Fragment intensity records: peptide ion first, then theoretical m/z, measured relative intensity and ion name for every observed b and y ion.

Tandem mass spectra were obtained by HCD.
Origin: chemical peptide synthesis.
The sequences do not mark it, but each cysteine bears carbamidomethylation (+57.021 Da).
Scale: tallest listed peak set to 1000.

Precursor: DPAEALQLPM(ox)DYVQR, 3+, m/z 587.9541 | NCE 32
BEGIN PEAKS
1. 175.119	1000 (y1)
2. 213.087	221 (b2)
3. 284.124	396 (b3)
4. 402.246	117 (y3)
5. 413.167	421 (b4)
6. 462.716	813 (y7(2+))
7. 484.204	450 (b5)
8. 519.258	173 (y8(2+))
9. 565.309	383 (y4)
10. 597.288	746 (b6)
11. 680.336	487 (y5)
12. 725.346	653 (b7)
13. 827.372	126 (y6)
14. 838.430	226 (b8)
15. 924.424	739 (y7)
16. 1037.508	129 (y8)
END PEAKS

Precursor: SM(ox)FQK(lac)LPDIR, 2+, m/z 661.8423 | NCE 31
BEGIN PEAKS
1. 175.119	1000 (y1)
2. 235.075	324 (b2)
3. 288.203	682 (y2)
4. 382.143	65 (b3)
5. 407.245	7 (y6(2+))
6. 471.274	36 (y7(2+))
7. 500.283	378 (y4)
8. 510.202	13 (b4)
9. 518.244	110 (b8(2+))
10. 544.809	19 (y8(2+))
11. 613.367	174 (y5)
12. 618.326	87 (y9(2+))
13. 710.318	65 (b5)
14. 813.483	203 (y6)
15. 823.402	6 (b6)
16. 941.541	57 (y7)
17. 1088.610	111 (y8)
END PEAKS

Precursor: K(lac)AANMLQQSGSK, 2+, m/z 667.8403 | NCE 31
BEGIN PEAKS
1. 147.113	67 (y1)
2. 234.145	72 (y2)
3. 272.160	691 (b2)
4. 291.166	123 (y3)
5. 343.198	564 (b3)
6. 378.198	299 (y4)
7. 415.215	14 (b7(2+))
8. 439.724	21 (y8(2+))
9. 457.241	121 (b4)
10. 496.745	9 (y9(2+))
11. 506.257	271 (y5)
12. 522.761	3 (b9(2+))
13. 588.281	140 (b5)
14. 634.315	307 (y6)
15. 701.365	43 (b6)
16. 747.400	446 (y7)
17. 829.424	5 (b7)
18. 878.440	280 (y8)
19. 992.483	387 (y9)
20. 1044.514	2 (b9)
21. 1063.520	1000 (y10)
22. 1134.557	338 (y11)
23. 1188.568	6 (b11)
END PEAKS

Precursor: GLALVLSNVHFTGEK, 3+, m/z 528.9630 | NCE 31
BEGIN PEAKS
1. 147.113	282 (y1)
2. 171.113	1000 (b2)
3. 242.150	548 (b3)
4. 276.155	13 (y2)
5. 291.150	4 (y5(2+))
6. 333.177	424 (y3)
7. 355.234	73 (b4)
8. 359.680	20 (y6(2+))
9. 409.214	16 (y7(2+))
10. 434.225	149 (y4)
11. 454.302	86 (b5)
12. 466.235	123 (y8(2+))
13. 509.751	287 (y9(2+))
14. 566.293	552 (y10(2+))
15. 581.293	129 (y5)
16. 615.828	294 (y11(2+))
17. 672.370	88 (y12(2+))
18. 707.888	52 (y13(2+))
19. 718.352	251 (y6)
20. 817.420	120 (y7)
21. 931.463	110 (y8)
22. 1018.495	407 (y9)
23. 1131.579	138 (y10)
24. 1230.648	57 (y11)
END PEAKS

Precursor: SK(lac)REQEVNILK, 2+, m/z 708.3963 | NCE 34
BEGIN PEAKS
1. 147.113	411 (y1)
2. 260.197	466 (y2)
3. 288.155	40 (b2)
4. 351.182	15 (b5(2+))
5. 373.281	63 (y3)
6. 415.704	152 (b6(2+))
7. 444.257	41 (b3)
8. 465.238	140 (b7(2+))
9. 487.324	90 (y4)
10. 522.259	392 (b8(2+))
11. 573.299	54 (b4)
12. 578.801	181 (b9(2+))
13. 586.392	46 (y5)
14. 701.358	81 (b5)
15. 715.435	17 (y6)
16. 830.400	231 (b6)
17. 843.493	10 (y7)
18. 929.469	278 (b7)
19. 972.536	33 (y8)
20. 1043.512	1000 (b8)
21. 1156.596	509 (b9)
22. 1269.680	305 (b10)
END PEAKS